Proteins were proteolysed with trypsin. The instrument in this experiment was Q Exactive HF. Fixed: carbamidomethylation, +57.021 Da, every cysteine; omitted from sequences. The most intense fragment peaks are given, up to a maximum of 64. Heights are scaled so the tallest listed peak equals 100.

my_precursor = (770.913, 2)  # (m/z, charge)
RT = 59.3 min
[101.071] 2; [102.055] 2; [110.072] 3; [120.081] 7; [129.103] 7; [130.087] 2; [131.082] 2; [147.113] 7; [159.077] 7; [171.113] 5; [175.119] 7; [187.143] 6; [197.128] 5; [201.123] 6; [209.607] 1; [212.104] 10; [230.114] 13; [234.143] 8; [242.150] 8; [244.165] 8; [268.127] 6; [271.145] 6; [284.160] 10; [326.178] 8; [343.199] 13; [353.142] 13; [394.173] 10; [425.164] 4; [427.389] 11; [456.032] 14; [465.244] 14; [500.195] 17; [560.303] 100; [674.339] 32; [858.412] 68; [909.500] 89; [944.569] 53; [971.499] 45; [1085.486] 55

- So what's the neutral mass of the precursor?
  The m/z less the proton mass (1.00728), all multiplied by 2, is 1539.811 Da.

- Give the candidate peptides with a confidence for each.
  SAALQVLHDVICSK - 99%

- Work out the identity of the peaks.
  101.071 immonium Q, 110.072 immonium H, 129.103 y1-H2O, 130.087 y1-NH3, 131.082 a2, 147.113 y1, 159.077 b2, 212.104 b3-H2O, 230.114 b3, 234.143 y2, 343.199 b4, 394.173 y3, 465.244 int. VLHD, 858.412 y7, 971.499 y8

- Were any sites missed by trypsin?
  No, none.

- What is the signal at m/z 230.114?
  Peak at m/z 230.114, assigned b3: the first 3 residues (SAA), charge 1+.